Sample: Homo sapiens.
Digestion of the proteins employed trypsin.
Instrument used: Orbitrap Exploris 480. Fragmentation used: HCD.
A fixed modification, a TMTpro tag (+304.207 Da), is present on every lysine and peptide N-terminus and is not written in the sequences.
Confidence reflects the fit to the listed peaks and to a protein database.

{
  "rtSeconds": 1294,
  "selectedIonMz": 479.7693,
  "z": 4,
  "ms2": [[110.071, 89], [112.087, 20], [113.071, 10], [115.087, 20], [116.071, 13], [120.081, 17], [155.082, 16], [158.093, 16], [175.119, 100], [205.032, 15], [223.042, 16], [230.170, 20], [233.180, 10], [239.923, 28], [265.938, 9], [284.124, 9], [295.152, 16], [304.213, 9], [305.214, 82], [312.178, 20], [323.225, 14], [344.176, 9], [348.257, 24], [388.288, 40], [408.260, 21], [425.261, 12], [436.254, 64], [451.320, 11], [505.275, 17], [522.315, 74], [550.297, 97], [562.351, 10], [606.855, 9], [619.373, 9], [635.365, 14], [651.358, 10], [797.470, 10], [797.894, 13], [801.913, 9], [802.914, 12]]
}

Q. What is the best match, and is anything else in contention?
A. MNPGEKEPIHR, probability 99%

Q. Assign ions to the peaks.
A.
110.071: immonium H
112.087: immonium R-NH3
155.082: internal PG
158.093: y1-NH3
175.119: y1
284.124: internal PGE
295.152: y2-NH3
305.214: tag ion
312.178: y2
408.260: a1
425.261: y3
436.254: b1
522.315: y4
550.297: b2
562.351: internal EK
606.855: y7(2+)
619.373: internal GEK
635.365: y8(2+)
651.358: y5

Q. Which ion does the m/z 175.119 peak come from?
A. Ion: y1. m/z: 175.119. Corresponds to the last residue (R), charge 1+.

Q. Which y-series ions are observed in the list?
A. y1, y2, y3, y4, y5, y7 and y8.